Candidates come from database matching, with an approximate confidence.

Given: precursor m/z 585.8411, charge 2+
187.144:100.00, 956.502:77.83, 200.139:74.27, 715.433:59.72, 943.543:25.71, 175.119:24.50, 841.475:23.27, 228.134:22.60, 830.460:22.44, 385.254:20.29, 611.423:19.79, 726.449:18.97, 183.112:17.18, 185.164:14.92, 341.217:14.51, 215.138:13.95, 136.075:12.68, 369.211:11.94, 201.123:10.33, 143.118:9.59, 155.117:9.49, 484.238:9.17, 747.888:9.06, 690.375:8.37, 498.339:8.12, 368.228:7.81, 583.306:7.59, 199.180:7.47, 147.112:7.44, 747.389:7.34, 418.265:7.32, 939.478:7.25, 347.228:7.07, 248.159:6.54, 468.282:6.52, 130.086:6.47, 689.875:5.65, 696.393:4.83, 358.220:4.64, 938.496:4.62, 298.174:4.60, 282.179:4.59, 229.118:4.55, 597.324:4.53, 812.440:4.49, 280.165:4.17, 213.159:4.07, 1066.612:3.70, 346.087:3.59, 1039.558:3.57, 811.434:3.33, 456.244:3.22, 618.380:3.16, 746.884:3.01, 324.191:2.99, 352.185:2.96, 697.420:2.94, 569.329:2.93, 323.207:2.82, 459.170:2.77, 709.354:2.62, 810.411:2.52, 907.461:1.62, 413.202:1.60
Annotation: 130.086 [y1-NH3+], 147.112 [y1+], 200.139 [a2+], 228.134 [b2+], 248.159 [y2+], 280.165 [PSL-H2O internal], 298.174 [PSL internal], 323.207 [b3-H2O+], 324.191 [b3-NH3+], 341.217 [b3+], 347.228 [y3+], 358.220 [y7++], 369.211 [PSLA internal], 413.202 [LDPS internal], 418.265 [y4+], 456.244 [b4+], 468.282 [PSLAV internal], 569.329 [PSLAVT internal], 618.380 [y6+], 697.420 [y7-H2O+], 715.433 [y7+], 830.460 [y8+], 943.543 [y9+]
Rank 1: NLLDPSLAVTK
Conf.: confident
Modified residues: none; Monoisotopic mass: 1169.6656 Da; Error: +1.8 ppm; Share of listed intensity explained: 37%; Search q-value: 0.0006
Looks chimeric with: TIDNDIIPIR/2 at m/z 585.33, with 175.119 [y1+], 215.138 [b2+], 385.254 [y3+], 498.339 [y4+], 611.423 [y5+], 726.449 [y6+]

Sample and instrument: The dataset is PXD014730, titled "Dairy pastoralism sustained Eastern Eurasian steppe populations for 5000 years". The sample: organism: Homo sapiens (ancient); material: dental calculus; extract: demineralized, SP3 protein extraction. The digesting enzyme was trypsin. Instrument of acquisition: Q Exactive.